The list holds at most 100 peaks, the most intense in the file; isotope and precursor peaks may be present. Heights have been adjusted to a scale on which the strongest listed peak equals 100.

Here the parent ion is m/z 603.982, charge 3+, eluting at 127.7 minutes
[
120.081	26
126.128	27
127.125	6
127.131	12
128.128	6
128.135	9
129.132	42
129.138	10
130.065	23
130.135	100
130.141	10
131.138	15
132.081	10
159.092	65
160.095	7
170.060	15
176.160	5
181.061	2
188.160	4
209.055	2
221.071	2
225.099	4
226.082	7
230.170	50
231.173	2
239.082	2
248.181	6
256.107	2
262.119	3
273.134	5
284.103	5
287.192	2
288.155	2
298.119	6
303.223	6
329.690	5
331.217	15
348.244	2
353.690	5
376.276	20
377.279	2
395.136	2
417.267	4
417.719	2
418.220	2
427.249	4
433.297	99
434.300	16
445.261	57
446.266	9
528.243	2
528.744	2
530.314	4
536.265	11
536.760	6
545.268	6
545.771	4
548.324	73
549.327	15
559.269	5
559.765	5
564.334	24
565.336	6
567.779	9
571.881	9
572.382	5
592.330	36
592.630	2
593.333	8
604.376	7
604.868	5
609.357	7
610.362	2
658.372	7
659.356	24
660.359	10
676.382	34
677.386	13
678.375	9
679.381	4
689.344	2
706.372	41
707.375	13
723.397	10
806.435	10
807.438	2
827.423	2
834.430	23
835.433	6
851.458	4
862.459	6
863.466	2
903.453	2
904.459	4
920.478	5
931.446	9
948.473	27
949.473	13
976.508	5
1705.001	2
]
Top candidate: [TMT6plex]-TNFNQNWQDGK[TMT6plex] - very high
Modifications: a TMT 6/10/11-plex tag on the N-terminus and a TMT 6/10/11-plex tag on K11
Theoretical neutral mass: 1808.9211 Da
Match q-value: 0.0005
Taxon: Homo sapiens
Neutral mass: 1808.924 Da
Identified fragments:
376.276 → y1 +K[TMT6plex]
433.297 → y2 +G
548.324 → y3 +D
676.382 → y4 +Q
862.459 → y5 +W
976.508 → y6 +N
331.217 → b1 +[TMT6plex]-T
445.261 → b2 +N
592.330 → b3 +F
706.372 → b4 +N
834.430 → b5 +Q
948.473 → b6 +N
530.314 → y3-18
658.372 → y4-18
659.356 → y4-17
329.690 → y4-18^2
427.249 → b2-18
689.344 → b4-17
931.446 → b6-17
303.223 → a1
417.267 → a2
564.334 → a3
678.375 → a4
806.435 → a5
920.478 → a6
262.119 → internal NF
120.081 → imm F
159.092 → imm W
230.170 → cleaved tag
126.128 → reporter
127.125 → reporter
127.131 → reporter
128.128 → reporter
128.135 → reporter
129.132 → reporter
129.138 → reporter
130.135 → reporter
130.141 → reporter
131.138 → reporter
160.095 → imm W 13C
231.173 → cleaved tag 13C
377.279 → y1 13C
434.300 → y2 13C
446.266 → b2 13C
549.327 → y3 13C
565.336 → a3 13C
593.333 → b3 13C
660.359 → y4-17 13C
677.386 → y4 13C
679.381 → a4 13C
707.375 → b4 13C
807.438 → a5 13C
835.433 → b5 13C
863.466 → y5 13C
949.473 → b6 13C

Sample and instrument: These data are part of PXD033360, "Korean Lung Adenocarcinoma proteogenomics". The sample analysed here came from Homo sapiens. Conditions of this sample: material: lung tissue; clinical group: never-smoker lung adenocarcinoma without EGFR or ALK alteration; extract: tryptic peptides, high-pH reversed-phase fraction, global proteome; fraction: 22. The peptides result from digestion with trypsin. MS instrument: Q Exactive | fragmentation: HCD.